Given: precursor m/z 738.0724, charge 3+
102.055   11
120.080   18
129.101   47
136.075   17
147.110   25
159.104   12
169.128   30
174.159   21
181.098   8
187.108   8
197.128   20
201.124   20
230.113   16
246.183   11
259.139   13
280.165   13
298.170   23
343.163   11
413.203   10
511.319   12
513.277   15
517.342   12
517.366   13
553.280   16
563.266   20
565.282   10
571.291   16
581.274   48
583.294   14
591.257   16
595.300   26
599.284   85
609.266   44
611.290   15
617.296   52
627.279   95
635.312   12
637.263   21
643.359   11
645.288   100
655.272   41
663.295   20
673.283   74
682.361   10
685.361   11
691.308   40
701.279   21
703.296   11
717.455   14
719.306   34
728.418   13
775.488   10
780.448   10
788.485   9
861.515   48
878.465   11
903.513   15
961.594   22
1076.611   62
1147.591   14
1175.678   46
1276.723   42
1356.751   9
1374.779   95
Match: DLNLKPVVSVDEDASIATVVK
How sure: 0.90
PTMs: none
Monoisotopic mass: 2211.1998 Da
Share of listed intensity explained: 14%
Cleavages seen: 8 of 20
Observed mass: 2211.195 Da
Stretches of unproven order: D1-N3, L4-V7, V8-V10, D11-E12, S15-I16, A17-V19, V20-K21
Fragment ions:
102.055   11 = immonium E
120.080   18 = unassigned
129.101   47 = y1-H2O+
136.075   17 = unassigned
147.110   25 = unassigned
159.104   12 = unassigned
169.128   30 = unassigned
174.159   21 = unassigned
181.098   8 = unassigned
187.108   8 = unassigned
197.128   20 = unassigned
201.124   20 = a2+
230.113   16 = unassigned
246.183   11 = y2+
259.139   13 = unassigned
280.165   13 = unassigned
298.170   23 = unassigned
343.163   11 = b3+
413.203   10 = unassigned
511.319   12 = unassigned
513.277   15 = unassigned
517.342   12 = y5+
517.366   13 = unassigned
553.280   16 = unassigned
563.266   20 = unassigned
565.282   10 = y11-H2O++
571.291   16 = unassigned
581.274   48 = unassigned
583.294   14 = unassigned
591.257   16 = unassigned
595.300   26 = unassigned
599.284   85 = unassigned
609.266   44 = unassigned
611.290   15 = unassigned
617.296   52 = unassigned
627.279   95 = unassigned
635.312   12 = unassigned
637.263   21 = unassigned
643.359   11 = unassigned
645.288   100 = unassigned
655.272   41 = unassigned
663.295   20 = unassigned
673.283   74 = unassigned
682.361   10 = unassigned
685.361   11 = unassigned
691.308   40 = unassigned
701.279   21 = unassigned
703.296   11 = unassigned
717.455   14 = y7+
719.306   34 = unassigned
728.418   13 = unassigned
775.488   10 = unassigned
780.448   10 = b7+
788.485   9 = y8+
861.515   48 = b8-H2O+
878.465   11 = unassigned
903.513   15 = y9+
961.594   22 = unassigned
1076.611   62 = unassigned
1147.591   14 = y11+
1175.678   46 = unassigned
1276.723   42 = unassigned
1356.751   9 = unassigned
1374.779   95 = unassigned

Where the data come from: Proteolysis was carried out with trypsin.